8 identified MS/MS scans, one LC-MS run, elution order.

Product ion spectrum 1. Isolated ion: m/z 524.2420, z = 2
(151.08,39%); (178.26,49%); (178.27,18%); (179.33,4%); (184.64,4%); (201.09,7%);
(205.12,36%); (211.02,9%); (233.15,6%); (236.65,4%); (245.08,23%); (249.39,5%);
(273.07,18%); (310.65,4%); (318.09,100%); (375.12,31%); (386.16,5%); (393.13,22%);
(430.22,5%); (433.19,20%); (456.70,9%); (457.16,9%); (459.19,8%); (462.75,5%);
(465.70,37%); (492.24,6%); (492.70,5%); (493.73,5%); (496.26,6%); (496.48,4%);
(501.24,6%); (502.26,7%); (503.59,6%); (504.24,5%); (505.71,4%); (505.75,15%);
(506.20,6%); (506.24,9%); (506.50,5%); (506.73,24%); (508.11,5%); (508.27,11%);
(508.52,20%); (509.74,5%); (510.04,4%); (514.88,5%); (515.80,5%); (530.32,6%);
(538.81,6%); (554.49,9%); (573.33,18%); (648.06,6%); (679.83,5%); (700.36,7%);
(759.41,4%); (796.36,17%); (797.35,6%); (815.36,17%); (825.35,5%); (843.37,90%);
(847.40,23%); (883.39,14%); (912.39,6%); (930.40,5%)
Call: AEM[Oxidation]GTHTVSV - highly likely
Precursor mass error: -0.8 ppm | Backbone bonds with an ion: 4 of 9 | Precursor neutral mass: 1046.469 Da | Residues whose order the peaks leave open: A1-E2, G4-V8
Assignments:
(151.08,39%) (n/a); (178.26,49%) (n/a); (178.27,18%) (n/a); (179.33,4%) (n/a); (184.64,4%) (n/a); (201.09,7%) (b2);
(205.12,36%) (y2); (211.02,9%) (n/a); (233.15,6%) (n/a); (236.65,4%) (n/a); (245.08,23%) (n/a); (249.39,5%) (n/a);
(273.07,18%) (n/a); (310.65,4%) (n/a); (318.09,100%) (n/a); (375.12,31%) (n/a); (386.16,5%) (n/a); (393.13,22%) (n/a);
(430.22,5%) (n/a); (433.19,20%) (n/a); (456.70,9%) (b9-H2O^2); (457.16,9%) (n/a); (459.19,8%) (n/a); (462.75,5%) (n/a);
(465.70,37%) (b9^2); (492.24,6%) (n/a); (492.70,5%) (n/a); (493.73,5%) (n/a); (496.26,6%) (n/a); (496.48,4%) (n/a);
(501.24,6%) (n/a); (502.26,7%) (n/a); (503.59,6%) (n/a); (504.24,5%) (n/a); (505.71,4%) (n/a); (505.75,15%) (n/a);
(506.20,6%) (n/a); (506.24,9%) (n/a); (506.50,5%) (n/a); (506.73,24%) (n/a); (508.11,5%) (n/a); (508.27,11%) (n/a);
(508.52,20%) (n/a); (509.74,5%) (n/a); (510.04,4%) (n/a); (514.88,5%) (n/a); (515.80,5%) (n/a); (530.32,6%) (n/a);
(538.81,6%) (n/a); (554.49,9%) (n/a); (573.33,18%) (n/a); (648.06,6%) (n/a); (679.83,5%) (n/a); (700.36,7%) (y7);
(759.41,4%) (n/a); (796.36,17%) (n/a); (797.35,6%) (n/a); (815.36,17%) (n/a); (825.35,5%) (b8-H2O); (843.37,90%) (b8);
(847.40,23%) (y8); (883.39,14%) (n/a); (912.39,6%) (b9-H2O); (930.40,5%) (b9)

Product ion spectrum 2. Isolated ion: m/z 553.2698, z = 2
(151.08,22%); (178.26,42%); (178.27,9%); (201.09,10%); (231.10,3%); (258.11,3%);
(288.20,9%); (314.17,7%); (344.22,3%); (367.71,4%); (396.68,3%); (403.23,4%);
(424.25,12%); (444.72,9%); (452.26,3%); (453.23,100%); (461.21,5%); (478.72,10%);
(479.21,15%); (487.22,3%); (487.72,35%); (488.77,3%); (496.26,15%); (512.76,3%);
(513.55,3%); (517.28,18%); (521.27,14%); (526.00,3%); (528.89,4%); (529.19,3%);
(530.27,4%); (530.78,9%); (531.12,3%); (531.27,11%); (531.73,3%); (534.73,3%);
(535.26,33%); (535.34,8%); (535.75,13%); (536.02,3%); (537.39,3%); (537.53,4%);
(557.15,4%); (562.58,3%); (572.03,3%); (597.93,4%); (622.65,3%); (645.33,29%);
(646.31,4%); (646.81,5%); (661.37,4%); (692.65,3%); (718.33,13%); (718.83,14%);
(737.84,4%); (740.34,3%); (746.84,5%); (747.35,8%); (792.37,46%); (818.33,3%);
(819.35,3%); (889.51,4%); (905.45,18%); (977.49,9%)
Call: AEIM[Oxidation]QNDRL - almost certain
Precursor mass error: +1.5 ppm | Backbone bonds with an ion: 7 of 8 | Precursor neutral mass: 1104.525 Da | Residues whose order the peaks leave open: A1-E2
Assignments:
(151.08,22%) (n/a); (178.26,42%) (n/a); (178.27,9%) (n/a); (201.09,10%) (b2); (231.10,3%) (n/a); (258.11,3%) (n/a);
(288.20,9%) (y2); (314.17,7%) (b3); (344.22,3%) (n/a); (367.71,4%) (n/a); (396.68,3%) (y6^2); (403.23,4%) (y3);
(424.25,12%) (n/a); (444.72,9%) (y7-NH3^2); (452.26,3%) (n/a); (453.23,100%) (y7^2); (461.21,5%) (b4); (478.72,10%) (b8-H2O^2);
(479.21,15%) (b8-NH3^2); (487.22,3%) (n/a); (487.72,35%) (b8^2); (488.77,3%) (n/a); (496.26,15%) (n/a); (512.76,3%) (n/a);
(513.55,3%) (n/a); (517.28,18%) (y4); (521.27,14%) (parent-CH4SO^2); (526.00,3%) (n/a); (528.89,4%) (n/a); (529.19,3%) (n/a);
(530.27,4%) (n/a); (530.78,9%) (n/a); (531.12,3%) (n/a); (531.27,11%) (n/a); (531.73,3%) (n/a); (534.73,3%) (n/a);
(535.26,33%) (n/a); (535.34,8%) (n/a); (535.75,13%) (n/a); (536.02,3%) (n/a); (537.39,3%) (n/a); (537.53,4%) (n/a);
(557.15,4%) (n/a); (562.58,3%) (n/a); (572.03,3%) (n/a); (597.93,4%) (n/a); (622.65,3%) (n/a); (645.33,29%) (y5);
(646.31,4%) (n/a); (646.81,5%) (n/a); (661.37,4%) (n/a); (692.65,3%) (n/a); (718.33,13%) (n/a); (718.83,14%) (n/a);
(737.84,4%) (n/a); (740.34,3%) (n/a); (746.84,5%) (n/a); (747.35,8%) (n/a); (792.37,46%) (y6); (818.33,3%) (b7);
(819.35,3%) (b7 M+1); (889.51,4%) (n/a); (905.45,18%) (y7); (977.49,9%) (n/a)

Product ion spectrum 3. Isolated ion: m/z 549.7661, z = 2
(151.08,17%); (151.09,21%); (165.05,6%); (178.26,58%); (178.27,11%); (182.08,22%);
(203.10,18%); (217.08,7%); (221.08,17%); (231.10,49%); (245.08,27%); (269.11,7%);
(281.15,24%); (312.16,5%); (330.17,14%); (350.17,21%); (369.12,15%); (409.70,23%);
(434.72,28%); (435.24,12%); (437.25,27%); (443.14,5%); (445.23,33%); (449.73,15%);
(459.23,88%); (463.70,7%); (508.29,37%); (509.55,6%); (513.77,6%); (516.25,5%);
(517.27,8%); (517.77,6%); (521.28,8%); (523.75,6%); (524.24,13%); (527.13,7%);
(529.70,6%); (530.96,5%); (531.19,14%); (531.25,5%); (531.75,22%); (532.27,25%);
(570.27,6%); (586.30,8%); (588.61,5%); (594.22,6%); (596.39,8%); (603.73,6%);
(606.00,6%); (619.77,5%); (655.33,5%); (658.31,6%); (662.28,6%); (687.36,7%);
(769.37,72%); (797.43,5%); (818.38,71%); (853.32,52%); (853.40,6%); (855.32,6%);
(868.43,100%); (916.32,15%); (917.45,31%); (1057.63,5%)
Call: TEVNM[Oxidation]ARVY - almost certain
Precursor mass error: +0.1 ppm | Backbone bonds with an ion: 7 of 8 | Precursor neutral mass: 1097.518 Da | Residues whose order the peaks leave open: T1-E2
Assignments:
(151.08,17%) (n/a); (151.09,21%) (n/a); (165.05,6%) (n/a); (178.26,58%) (n/a); (178.27,11%) (n/a); (182.08,22%) (y1);
(203.10,18%) (a2); (217.08,7%) (n/a); (221.08,17%) (n/a); (231.10,49%) (b2); (245.08,27%) (n/a); (269.11,7%) (n/a);
(281.15,24%) (y2); (312.16,5%) (b3-H2O); (330.17,14%) (b3); (350.17,21%) (n/a); (369.12,15%) (n/a); (409.70,23%) (b7^2);
(434.72,28%) (y7^2); (435.24,12%) (n/a); (437.25,27%) (y3); (443.14,5%) (n/a); (445.23,33%) (n/a); (449.73,15%) (n/a);
(459.23,88%) (b8^2); (463.70,7%) (n/a); (508.29,37%) (y4); (509.55,6%) (n/a); (513.77,6%) (n/a); (516.25,5%) (n/a);
(517.27,8%) (n/a); (517.77,6%) (parent-CH4SO^2); (521.28,8%) (n/a); (523.75,6%) (n/a); (524.24,13%) (n/a); (527.13,7%) (n/a);
(529.70,6%) (n/a); (530.96,5%) (n/a); (531.19,14%) (n/a); (531.25,5%) (n/a); (531.75,22%) (n/a); (532.27,25%) (n/a);
(570.27,6%) (n/a); (586.30,8%) (n/a); (588.61,5%) (n/a); (594.22,6%) (n/a); (596.39,8%) (n/a); (603.73,6%) (n/a);
(606.00,6%) (n/a); (619.77,5%) (n/a); (655.33,5%) (y5); (658.31,6%) (n/a); (662.28,6%) (b6); (687.36,7%) (n/a);
(769.37,72%) (y6); (797.43,5%) (n/a); (818.38,71%) (b7); (853.32,52%) (n/a); (853.40,6%) (n/a); (855.32,6%) (n/a);
(868.43,100%) (y7); (916.32,15%) (n/a); (917.45,31%) (b8); (1057.63,5%) (n/a)

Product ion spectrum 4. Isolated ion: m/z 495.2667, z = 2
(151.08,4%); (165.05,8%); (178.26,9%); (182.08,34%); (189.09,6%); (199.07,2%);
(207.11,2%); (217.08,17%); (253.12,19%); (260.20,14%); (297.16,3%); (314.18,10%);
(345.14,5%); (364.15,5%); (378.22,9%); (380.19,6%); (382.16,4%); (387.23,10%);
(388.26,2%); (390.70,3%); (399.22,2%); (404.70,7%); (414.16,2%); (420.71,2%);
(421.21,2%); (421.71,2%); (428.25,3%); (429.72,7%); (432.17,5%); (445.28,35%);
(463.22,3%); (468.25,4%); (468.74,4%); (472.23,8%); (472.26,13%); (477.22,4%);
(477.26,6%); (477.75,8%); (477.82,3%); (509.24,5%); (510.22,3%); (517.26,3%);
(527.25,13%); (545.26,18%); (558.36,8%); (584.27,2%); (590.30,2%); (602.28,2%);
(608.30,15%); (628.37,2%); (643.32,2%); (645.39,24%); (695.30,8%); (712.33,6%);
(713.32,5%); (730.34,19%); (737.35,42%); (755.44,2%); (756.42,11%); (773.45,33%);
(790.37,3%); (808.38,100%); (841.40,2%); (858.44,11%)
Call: SEQSLGQKL - almost certain
Precursor mass error: -0.1 ppm | Backbone bonds with an ion: 7 of 8 | Precursor neutral mass: 988.519 Da | Residues whose order the peaks leave open: S1-E2
Assignments:
(151.08,4%) (n/a); (165.05,8%) (n/a); (178.26,9%) (n/a); (182.08,34%) (n/a); (189.09,6%) (a2); (199.07,2%) (b2-H2O);
(207.11,2%) (n/a); (217.08,17%) (b2); (253.12,19%) (n/a); (260.20,14%) (y2); (297.16,3%) (n/a); (314.18,10%) (internal GQK);
(345.14,5%) (b3); (364.15,5%) (n/a); (378.22,9%) (y7-H2O^2); (380.19,6%) (n/a); (382.16,4%) (n/a); (387.23,10%) (y7^2);
(388.26,2%) (y3); (390.70,3%) (n/a); (399.22,2%) (n/a); (404.70,7%) (n/a); (414.16,2%) (b4-H2O); (420.71,2%) (b8-H2O^2);
(421.21,2%) (b8-NH3^2); (421.71,2%) (n/a); (428.25,3%) (y4-NH3); (429.72,7%) (b8^2); (432.17,5%) (b4); (445.28,35%) (y4);
(463.22,3%) (n/a); (468.25,4%) (n/a); (468.74,4%) (n/a); (472.23,8%) (n/a); (472.26,13%) (n/a); (477.22,4%) (n/a);
(477.26,6%) (n/a); (477.75,8%) (n/a); (477.82,3%) (n/a); (509.24,5%) (n/a); (510.22,3%) (n/a); (517.26,3%) (a5);
(527.25,13%) (b5-H2O); (545.26,18%) (b5); (558.36,8%) (y5); (584.27,2%) (b6-H2O); (590.30,2%) (n/a); (602.28,2%) (b6);
(608.30,15%) (n/a); (628.37,2%) (y6-NH3); (643.32,2%) (n/a); (645.39,24%) (y6); (695.30,8%) (n/a); (712.33,6%) (b7-H2O);
(713.32,5%) (b7-NH3); (730.34,19%) (b7); (737.35,42%) (n/a); (755.44,2%) (y7-H2O); (756.42,11%) (y7-NH3); (773.45,33%) (y7);
(790.37,3%) (n/a); (808.38,100%) (n/a); (841.40,2%) (b8-NH3); (858.44,11%) (b8)
Probably mixed in: IEHEVEAY, charge 2, m/z 495.23; its peaks: y1 182.08, y2 253.12, b3 380.19, y3 382.16, b4 509.24, b5 608.30, b6 737.35, b7 808.38

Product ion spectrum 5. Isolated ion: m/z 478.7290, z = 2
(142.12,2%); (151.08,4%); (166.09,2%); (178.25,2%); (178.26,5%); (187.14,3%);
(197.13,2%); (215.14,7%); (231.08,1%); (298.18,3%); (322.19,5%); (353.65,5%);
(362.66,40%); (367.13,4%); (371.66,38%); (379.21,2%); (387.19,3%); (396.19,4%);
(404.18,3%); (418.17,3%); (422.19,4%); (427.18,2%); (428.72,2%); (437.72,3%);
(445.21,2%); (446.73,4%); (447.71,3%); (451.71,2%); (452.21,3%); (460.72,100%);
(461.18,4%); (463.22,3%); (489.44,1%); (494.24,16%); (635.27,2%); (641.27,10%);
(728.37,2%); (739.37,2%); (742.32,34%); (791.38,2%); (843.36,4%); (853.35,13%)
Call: LTTM[Oxidation]GDRF - almost certain
Precursor mass error: +0.1 ppm | Backbone bonds with an ion: 6 of 7 | Precursor neutral mass: 955.443 Da | Residues whose order the peaks leave open: G5-D6
Assignments:
(142.12,2%) (n/a); (151.08,4%) (n/a); (166.09,2%) (y1); (178.25,2%) (n/a); (178.26,5%) (n/a); (187.14,3%) (a2);
(197.13,2%) (b2-H2O); (215.14,7%) (b2); (231.08,1%) (n/a); (298.18,3%) (b3-H2O); (322.19,5%) (y2); (353.65,5%) (n/a);
(362.66,40%) (y6-H2O^2); (367.13,4%) (n/a); (371.66,38%) (y6^2); (379.21,2%) (n/a); (387.19,3%) (b7-H2O^2); (396.19,4%) (b7^2);
(404.18,3%) (n/a); (418.17,3%) (n/a); (422.19,4%) (y7^2); (427.18,2%) (n/a); (428.72,2%) (n/a); (437.72,3%) (n/a);
(445.21,2%) (b4-H2O); (446.73,4%) (parent-CH4SO^2); (447.71,3%) (n/a); (451.71,2%) (n/a); (452.21,3%) (n/a); (460.72,100%) (n/a);
(461.18,4%) (n/a); (463.22,3%) (b4); (489.44,1%) (n/a); (494.24,16%) (y4); (635.27,2%) (b6); (641.27,10%) (y5);
(728.37,2%) (n/a); (739.37,2%) (n/a); (742.32,34%) (y6); (791.38,2%) (b7); (843.36,4%) (y7); (853.35,13%) (n/a)

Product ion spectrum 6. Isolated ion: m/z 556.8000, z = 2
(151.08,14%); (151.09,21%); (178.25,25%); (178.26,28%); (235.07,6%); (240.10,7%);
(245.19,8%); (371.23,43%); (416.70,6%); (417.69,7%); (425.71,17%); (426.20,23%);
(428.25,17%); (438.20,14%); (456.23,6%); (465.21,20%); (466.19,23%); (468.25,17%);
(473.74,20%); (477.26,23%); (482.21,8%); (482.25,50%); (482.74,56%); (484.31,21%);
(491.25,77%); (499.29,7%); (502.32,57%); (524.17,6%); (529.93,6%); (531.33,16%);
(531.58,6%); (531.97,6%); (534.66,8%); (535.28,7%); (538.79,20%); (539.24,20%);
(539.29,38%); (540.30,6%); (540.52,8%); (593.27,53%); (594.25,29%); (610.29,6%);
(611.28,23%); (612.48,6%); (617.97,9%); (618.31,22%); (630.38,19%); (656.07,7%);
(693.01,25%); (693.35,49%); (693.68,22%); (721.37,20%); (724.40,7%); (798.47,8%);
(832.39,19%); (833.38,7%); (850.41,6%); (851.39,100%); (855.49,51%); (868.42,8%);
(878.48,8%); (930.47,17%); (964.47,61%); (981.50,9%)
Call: QEGPAQKELL - almost certain
Precursor mass error: -1.7 ppm | Backbone bonds with an ion: 6 of 9 | Precursor neutral mass: 1111.585 Da | Residues whose order the peaks leave open: Q1-E2, P4-A5, K7-E8
Assignments:
(151.08,14%) (n/a); (151.09,21%) (n/a); (178.25,25%) (n/a); (178.26,28%) (n/a); (235.07,6%) (n/a); (240.10,7%) (b2-H2O);
(245.19,8%) (y2); (371.23,43%) (internal KEL); (416.70,6%) (n/a); (417.69,7%) (n/a); (425.71,17%) (b8-H2O^2); (426.20,23%) (b8-NH3^2);
(428.25,17%) (y8^2); (438.20,14%) (n/a); (456.23,6%) (n/a); (465.21,20%) (b5-H2O); (466.19,23%) (b5-NH3); (468.25,17%) (n/a);
(473.74,20%) (n/a); (477.26,23%) (n/a); (482.21,8%) (n/a); (482.25,50%) (b9-H2O^2); (482.74,56%) (b9-NH3^2); (484.31,21%) (y4-H2O);
(491.25,77%) (b9^2); (499.29,7%) (internal QKEL); (502.32,57%) (y4); (524.17,6%) (n/a); (529.93,6%) (n/a); (531.33,16%) (n/a);
(531.58,6%) (n/a); (531.97,6%) (n/a); (534.66,8%) (n/a); (535.28,7%) (n/a); (538.79,20%) (n/a); (539.24,20%) (n/a);
(539.29,38%) (n/a); (540.30,6%) (n/a); (540.52,8%) (n/a); (593.27,53%) (b6-H2O); (594.25,29%) (b6-NH3); (610.29,6%) (n/a);
(611.28,23%) (b6); (612.48,6%) (n/a); (617.97,9%) (n/a); (618.31,22%) (n/a); (630.38,19%) (y5); (656.07,7%) (n/a);
(693.01,25%) (n/a); (693.35,49%) (n/a); (693.68,22%) (n/a); (721.37,20%) (b7-H2O); (724.40,7%) (n/a); (798.47,8%) (y7);
(832.39,19%) (n/a); (833.38,7%) (n/a); (850.41,6%) (b8-H2O); (851.39,100%) (b8-NH3); (855.49,51%) (y8); (868.42,8%) (b8);
(878.48,8%) (n/a); (930.47,17%) (n/a); (964.47,61%) (b9-NH3); (981.50,9%) (b9)

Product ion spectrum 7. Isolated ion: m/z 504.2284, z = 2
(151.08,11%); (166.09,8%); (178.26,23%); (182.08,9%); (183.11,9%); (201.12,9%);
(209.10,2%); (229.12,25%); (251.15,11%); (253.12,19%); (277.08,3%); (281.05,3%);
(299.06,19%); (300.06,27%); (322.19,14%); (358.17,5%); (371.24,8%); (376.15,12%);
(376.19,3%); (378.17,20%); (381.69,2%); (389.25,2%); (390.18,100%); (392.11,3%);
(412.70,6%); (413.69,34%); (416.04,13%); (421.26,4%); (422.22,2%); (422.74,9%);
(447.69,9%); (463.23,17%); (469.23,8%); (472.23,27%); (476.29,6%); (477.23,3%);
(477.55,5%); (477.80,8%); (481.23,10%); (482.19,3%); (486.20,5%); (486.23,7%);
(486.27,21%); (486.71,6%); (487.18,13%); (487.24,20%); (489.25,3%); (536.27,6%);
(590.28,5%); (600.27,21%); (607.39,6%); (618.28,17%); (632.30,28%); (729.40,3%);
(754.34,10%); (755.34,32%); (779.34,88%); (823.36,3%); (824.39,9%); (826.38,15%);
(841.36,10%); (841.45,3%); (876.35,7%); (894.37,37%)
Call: LDM[Oxidation]EIHAY - almost certain
Precursor mass error: -0.7 ppm | Backbone bonds with an ion: 6 of 7 | Precursor neutral mass: 1006.442 Da | Residues whose order the peaks leave open: E4-I5
Assignments:
(151.08,11%) (n/a); (166.09,8%) (n/a); (178.26,23%) (n/a); (182.08,9%) (y1); (183.11,9%) (n/a); (201.12,9%) (a2);
(209.10,2%) (internal HA); (229.12,25%) (b2); (251.15,11%) (internal IH); (253.12,19%) (y2); (277.08,3%) (internal M[Oxidation]E); (281.05,3%) (n/a);
(299.06,19%) (n/a); (300.06,27%) (n/a); (322.19,14%) (internal IHA); (358.17,5%) (n/a); (371.24,8%) (n/a); (376.15,12%) (b3);
(376.19,3%) (n/a); (378.17,20%) (b6^2); (381.69,2%) (n/a); (389.25,2%) (n/a); (390.18,100%) (y3); (392.11,3%) (internal DM[Oxidation]E);
(412.70,6%) (n/a); (413.69,34%) (b7^2); (416.04,13%) (n/a); (421.26,4%) (n/a); (422.22,2%) (n/a); (422.74,9%) (n/a);
(447.69,9%) (y7^2); (463.23,17%) (n/a); (469.23,8%) (n/a); (472.23,27%) (parent-CH4SO^2); (476.29,6%) (n/a); (477.23,3%) (n/a);
(477.55,5%) (n/a); (477.80,8%) (n/a); (481.23,10%) (n/a); (482.19,3%) (n/a); (486.20,5%) (n/a); (486.23,7%) (n/a);
(486.27,21%) (n/a); (486.71,6%) (n/a); (487.18,13%) (b4-H2O); (487.24,20%) (n/a); (489.25,3%) (n/a); (536.27,6%) (n/a);
(590.28,5%) (a5); (600.27,21%) (b5-H2O); (607.39,6%) (n/a); (618.28,17%) (b5); (632.30,28%) (y5); (729.40,3%) (n/a);
(754.34,10%) (n/a); (755.34,32%) (b6); (779.34,88%) (y6); (823.36,3%) (n/a); (824.39,9%) (n/a); (826.38,15%) (b7);
(841.36,10%) (n/a); (841.45,3%) (n/a); (876.35,7%) (y7-H2O); (894.37,37%) (y7)

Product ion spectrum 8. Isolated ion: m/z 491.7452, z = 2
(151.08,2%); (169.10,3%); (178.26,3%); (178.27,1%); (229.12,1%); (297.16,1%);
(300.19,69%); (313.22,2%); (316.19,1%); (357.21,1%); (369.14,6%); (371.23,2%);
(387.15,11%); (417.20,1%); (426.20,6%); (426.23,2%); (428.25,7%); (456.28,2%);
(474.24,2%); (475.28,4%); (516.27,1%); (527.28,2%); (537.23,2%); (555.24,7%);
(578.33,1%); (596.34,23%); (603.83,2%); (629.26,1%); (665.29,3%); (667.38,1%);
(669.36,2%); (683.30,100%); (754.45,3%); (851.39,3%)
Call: EEQPAQPAL - almost certain
Precursor mass error: -0.9 ppm | Backbone bonds with an ion: 4 of 8 | Precursor neutral mass: 981.476 Da | Residues whose order the peaks leave open: E1-Q3, P4-A5, P7-A8
Assignments:
(151.08,2%) (n/a); (169.10,3%) (internal PA); (178.26,3%) (n/a); (178.27,1%) (n/a); (229.12,1%) (n/a); (297.16,1%) (internal QPA);
(300.19,69%) (y3); (313.22,2%) (n/a); (316.19,1%) (n/a); (357.21,1%) (n/a); (369.14,6%) (b3-H2O); (371.23,2%) (n/a);
(387.15,11%) (b3); (417.20,1%) (n/a); (426.20,6%) (internal EQPA); (426.23,2%) (n/a); (428.25,7%) (y4); (456.28,2%) (n/a);
(474.24,2%) (n/a); (475.28,4%) (n/a); (516.27,1%) (n/a); (527.28,2%) (n/a); (537.23,2%) (b5-H2O); (555.24,7%) (b5);
(578.33,1%) (n/a); (596.34,23%) (y6); (603.83,2%) (n/a); (629.26,1%) (n/a); (665.29,3%) (b6-H2O); (667.38,1%) (n/a);
(669.36,2%) (n/a); (683.30,100%) (b6); (754.45,3%) (n/a); (851.39,3%) (b8)

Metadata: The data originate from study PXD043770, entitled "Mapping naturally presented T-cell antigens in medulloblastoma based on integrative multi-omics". Sampled organism(s): Homo sapiens. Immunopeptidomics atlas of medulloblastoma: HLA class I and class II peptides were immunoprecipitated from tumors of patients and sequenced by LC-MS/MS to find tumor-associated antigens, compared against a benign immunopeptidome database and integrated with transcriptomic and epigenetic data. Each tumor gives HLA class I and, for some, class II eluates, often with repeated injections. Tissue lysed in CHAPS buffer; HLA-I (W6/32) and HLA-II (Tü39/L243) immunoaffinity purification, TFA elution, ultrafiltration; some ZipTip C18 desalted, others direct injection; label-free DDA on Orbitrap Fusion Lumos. Experimental condition: material: brain tumor tissue; clinical group: medulloblastoma; extract: HLA class I immunoprecipitation (W6/32). No protease digestion was performed before the peptides were measured. Spectra from Orbitrap Fusion Lumos, fragmentation method CID.